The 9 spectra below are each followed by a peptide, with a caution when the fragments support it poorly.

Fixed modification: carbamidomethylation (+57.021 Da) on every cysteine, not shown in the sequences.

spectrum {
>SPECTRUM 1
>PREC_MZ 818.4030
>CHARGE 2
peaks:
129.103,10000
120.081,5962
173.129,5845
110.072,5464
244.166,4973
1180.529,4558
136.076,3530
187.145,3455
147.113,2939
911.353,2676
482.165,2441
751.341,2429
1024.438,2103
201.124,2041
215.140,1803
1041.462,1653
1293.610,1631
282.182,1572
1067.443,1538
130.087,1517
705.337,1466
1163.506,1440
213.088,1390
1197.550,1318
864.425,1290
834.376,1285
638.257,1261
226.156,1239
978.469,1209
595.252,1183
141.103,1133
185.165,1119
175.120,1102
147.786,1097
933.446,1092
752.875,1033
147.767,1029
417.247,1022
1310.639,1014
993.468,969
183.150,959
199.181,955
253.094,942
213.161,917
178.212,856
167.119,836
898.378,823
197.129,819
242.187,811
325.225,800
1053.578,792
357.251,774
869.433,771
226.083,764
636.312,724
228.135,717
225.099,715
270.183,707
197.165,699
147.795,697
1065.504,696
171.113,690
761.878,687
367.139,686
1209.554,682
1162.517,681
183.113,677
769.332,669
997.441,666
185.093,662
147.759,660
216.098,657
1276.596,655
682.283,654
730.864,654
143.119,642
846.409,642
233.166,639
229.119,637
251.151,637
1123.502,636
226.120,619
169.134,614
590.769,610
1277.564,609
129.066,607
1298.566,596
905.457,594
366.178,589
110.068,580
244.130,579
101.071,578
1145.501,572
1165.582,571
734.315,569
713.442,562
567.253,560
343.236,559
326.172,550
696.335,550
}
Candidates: unassigned
Neutral mass: 1634.791 Da

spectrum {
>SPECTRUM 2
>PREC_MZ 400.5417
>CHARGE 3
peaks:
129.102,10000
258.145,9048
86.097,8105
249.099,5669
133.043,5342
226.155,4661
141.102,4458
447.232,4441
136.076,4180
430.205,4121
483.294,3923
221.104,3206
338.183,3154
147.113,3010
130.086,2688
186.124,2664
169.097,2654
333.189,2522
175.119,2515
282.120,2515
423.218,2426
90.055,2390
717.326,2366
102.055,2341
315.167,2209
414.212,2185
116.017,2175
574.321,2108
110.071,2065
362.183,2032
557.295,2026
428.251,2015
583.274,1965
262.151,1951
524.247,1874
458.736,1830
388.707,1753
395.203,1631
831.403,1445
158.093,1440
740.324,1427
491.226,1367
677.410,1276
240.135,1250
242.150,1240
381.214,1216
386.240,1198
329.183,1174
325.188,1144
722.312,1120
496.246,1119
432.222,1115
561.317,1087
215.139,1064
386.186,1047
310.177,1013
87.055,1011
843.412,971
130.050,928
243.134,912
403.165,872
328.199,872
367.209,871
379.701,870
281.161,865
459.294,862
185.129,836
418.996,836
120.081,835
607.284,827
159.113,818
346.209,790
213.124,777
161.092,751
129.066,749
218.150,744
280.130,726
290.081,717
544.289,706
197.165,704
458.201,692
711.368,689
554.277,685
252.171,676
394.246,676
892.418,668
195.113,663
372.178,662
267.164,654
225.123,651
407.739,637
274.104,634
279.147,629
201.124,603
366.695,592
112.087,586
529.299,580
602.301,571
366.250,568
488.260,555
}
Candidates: no peptide assigned
Neutral mass: 1198.603 Da

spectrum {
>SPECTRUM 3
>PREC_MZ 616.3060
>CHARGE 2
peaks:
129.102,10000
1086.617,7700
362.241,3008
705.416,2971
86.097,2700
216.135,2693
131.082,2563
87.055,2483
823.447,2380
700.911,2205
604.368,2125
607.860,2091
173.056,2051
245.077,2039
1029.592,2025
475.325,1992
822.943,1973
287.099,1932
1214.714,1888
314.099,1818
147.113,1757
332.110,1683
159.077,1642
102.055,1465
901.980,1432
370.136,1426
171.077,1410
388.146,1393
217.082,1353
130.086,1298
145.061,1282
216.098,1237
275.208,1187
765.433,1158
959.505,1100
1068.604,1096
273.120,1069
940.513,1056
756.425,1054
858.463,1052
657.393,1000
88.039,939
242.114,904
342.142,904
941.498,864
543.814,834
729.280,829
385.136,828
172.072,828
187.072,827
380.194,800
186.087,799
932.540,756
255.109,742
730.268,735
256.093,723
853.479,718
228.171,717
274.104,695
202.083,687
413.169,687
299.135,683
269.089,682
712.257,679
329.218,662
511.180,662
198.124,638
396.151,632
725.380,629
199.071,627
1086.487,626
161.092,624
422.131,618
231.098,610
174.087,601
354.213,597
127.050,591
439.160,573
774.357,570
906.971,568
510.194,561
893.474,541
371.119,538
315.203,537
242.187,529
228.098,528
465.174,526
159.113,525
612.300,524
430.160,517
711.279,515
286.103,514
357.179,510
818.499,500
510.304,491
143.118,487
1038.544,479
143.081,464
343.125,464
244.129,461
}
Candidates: unknown
Neutral mass: 1230.597 Da

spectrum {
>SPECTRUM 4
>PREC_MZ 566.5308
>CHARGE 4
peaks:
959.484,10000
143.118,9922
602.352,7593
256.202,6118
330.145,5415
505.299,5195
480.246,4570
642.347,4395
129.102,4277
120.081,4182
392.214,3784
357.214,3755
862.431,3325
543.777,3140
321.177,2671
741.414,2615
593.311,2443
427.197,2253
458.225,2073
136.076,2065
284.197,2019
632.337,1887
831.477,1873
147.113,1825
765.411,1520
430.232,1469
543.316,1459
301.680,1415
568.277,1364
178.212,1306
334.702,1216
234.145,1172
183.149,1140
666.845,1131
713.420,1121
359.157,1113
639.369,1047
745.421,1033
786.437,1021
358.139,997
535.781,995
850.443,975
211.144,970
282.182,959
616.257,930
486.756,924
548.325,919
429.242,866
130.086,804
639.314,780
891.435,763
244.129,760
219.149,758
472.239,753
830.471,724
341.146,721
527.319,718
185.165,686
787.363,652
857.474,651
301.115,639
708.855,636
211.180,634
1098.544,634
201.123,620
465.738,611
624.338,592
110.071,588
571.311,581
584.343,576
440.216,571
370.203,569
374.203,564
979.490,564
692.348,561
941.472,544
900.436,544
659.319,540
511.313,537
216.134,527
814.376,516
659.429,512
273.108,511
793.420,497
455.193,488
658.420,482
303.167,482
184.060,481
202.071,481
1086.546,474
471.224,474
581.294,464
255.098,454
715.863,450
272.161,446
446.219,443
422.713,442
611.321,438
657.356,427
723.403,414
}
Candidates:
  IS(ph)S(ph)RIIKDDVPNYPLASSK (95%)
Modifications: phosphorylation on S2 and phosphorylation on S3; Chemical formula: C93H157N25O36P2; Mass error: +10.7 ppm; Neutral mass: 2262.094 Da
Fragment ions: 959.48 y9-NH3, 602.35 y6, 505.30 y5, 480.25 y9-NH3++, 129.10 y1-H2O, 392.21 y4, 357.21 internal IKD, 862.43 y8-NH3, 321.18 y3, 458.23 internal KDDV, 136.08 imm. Y, 147.11 y1, 765.41 y7, 301.68 y6++, 234.15 y2, 359.16 internal KDD, 282.18 internal PLA, 130.09 y1-NH3, 472.24 internal IKDD, 708.86 y13-NH3++, 584.34 y6-H2O, 374.20 y4-H2O, 216.13 y2-H2O, 303.17 y3-H2O, 272.16 internal LAS

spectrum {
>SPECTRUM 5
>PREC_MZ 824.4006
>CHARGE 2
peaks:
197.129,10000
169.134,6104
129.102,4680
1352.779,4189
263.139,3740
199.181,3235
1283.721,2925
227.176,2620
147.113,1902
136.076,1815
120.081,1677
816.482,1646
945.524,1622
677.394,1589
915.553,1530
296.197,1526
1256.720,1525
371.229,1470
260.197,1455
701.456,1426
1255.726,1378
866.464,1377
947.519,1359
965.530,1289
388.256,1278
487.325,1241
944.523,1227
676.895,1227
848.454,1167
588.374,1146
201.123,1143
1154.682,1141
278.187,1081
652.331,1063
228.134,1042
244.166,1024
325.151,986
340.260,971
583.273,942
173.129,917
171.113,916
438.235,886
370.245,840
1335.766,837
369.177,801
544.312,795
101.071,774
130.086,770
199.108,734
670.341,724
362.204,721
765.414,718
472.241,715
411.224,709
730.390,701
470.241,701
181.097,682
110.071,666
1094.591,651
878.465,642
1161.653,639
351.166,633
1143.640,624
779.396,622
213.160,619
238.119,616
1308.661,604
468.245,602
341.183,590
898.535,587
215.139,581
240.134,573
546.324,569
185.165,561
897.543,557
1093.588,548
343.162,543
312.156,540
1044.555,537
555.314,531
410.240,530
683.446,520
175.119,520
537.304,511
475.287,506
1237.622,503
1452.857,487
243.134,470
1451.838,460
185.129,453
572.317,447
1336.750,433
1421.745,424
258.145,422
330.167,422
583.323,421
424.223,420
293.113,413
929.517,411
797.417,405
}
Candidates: unassigned
Neutral mass: 1646.787 Da

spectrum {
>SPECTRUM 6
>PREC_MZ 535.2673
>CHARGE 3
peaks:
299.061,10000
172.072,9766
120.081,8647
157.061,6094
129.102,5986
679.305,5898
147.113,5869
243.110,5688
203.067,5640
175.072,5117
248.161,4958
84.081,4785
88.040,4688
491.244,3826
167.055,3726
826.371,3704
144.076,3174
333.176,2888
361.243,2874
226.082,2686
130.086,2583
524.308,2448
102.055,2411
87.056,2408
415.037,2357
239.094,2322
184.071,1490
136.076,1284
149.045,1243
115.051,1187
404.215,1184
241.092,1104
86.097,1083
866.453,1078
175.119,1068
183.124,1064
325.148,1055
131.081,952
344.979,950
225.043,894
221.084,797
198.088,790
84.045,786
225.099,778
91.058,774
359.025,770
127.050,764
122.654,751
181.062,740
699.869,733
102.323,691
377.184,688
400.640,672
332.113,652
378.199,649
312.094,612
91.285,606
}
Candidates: no reliable match
Neutral mass: 1602.780 Da

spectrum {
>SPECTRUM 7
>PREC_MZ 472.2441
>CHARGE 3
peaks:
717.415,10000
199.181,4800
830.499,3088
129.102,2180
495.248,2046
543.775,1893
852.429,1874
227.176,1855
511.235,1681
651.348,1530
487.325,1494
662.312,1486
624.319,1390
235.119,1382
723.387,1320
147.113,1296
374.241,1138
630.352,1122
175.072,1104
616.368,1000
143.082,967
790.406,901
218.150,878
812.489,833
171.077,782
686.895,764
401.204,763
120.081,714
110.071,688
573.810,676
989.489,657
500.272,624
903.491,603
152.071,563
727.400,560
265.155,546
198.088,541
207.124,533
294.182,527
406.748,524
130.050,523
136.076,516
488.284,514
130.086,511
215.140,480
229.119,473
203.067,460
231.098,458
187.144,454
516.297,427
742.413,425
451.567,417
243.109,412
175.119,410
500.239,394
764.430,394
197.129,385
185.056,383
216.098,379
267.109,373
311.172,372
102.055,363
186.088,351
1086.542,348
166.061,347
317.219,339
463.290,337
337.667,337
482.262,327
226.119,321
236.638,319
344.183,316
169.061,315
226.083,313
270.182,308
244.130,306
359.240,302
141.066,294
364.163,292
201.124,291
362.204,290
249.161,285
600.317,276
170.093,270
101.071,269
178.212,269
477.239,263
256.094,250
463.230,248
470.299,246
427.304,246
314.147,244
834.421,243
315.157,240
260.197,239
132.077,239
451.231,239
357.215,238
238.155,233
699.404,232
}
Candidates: unidentified
Neutral mass: 1413.710 Da

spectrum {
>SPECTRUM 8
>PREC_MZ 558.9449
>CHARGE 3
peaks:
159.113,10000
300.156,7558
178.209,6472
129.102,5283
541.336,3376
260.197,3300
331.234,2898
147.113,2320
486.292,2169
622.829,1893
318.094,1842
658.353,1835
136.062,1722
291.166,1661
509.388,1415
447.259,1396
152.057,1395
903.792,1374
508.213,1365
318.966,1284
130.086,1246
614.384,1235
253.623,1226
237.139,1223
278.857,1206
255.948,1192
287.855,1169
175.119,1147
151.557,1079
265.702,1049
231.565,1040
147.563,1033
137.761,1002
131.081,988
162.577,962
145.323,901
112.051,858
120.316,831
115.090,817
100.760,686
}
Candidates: unknown
Neutral mass: 1673.813 Da

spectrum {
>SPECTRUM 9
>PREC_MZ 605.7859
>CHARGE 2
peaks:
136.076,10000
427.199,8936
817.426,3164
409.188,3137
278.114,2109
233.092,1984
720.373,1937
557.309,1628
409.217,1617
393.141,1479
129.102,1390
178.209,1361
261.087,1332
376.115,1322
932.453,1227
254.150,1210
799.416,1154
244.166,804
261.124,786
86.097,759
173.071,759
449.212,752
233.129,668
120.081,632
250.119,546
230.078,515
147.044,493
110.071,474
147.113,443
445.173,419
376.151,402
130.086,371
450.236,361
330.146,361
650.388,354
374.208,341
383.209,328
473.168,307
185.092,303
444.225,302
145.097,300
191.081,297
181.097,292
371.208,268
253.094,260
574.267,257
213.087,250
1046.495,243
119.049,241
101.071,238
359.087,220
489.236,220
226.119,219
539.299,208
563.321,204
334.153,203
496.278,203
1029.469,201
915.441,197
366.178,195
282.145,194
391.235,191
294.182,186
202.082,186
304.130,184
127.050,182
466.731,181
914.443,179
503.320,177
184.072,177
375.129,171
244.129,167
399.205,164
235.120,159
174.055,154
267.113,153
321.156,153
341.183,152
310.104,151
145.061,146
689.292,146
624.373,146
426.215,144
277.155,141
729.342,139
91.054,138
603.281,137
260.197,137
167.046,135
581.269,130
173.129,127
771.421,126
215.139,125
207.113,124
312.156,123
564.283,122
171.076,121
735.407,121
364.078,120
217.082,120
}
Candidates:
  HEAADIFS(ph)LK (98%)
Modifications: phosphorylation on S8; Chemical formula: C51H80N13O19P; Mass error: +11.7 ppm; Neutral mass: 1209.557 Da
Fragment ions: 427.20 y3, 409.19 b4, 129.10 y1-H2O, 86.10 imm. L/I, 120.08 imm. F, 110.07 imm. H, 147.11 y1, 130.09 y1-NH3, 574.27 y4, 267.11 b2, 260.20 y2

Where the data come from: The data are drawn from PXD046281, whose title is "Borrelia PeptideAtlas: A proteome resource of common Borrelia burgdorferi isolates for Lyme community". Species of origin: Borreliella burgdorferi. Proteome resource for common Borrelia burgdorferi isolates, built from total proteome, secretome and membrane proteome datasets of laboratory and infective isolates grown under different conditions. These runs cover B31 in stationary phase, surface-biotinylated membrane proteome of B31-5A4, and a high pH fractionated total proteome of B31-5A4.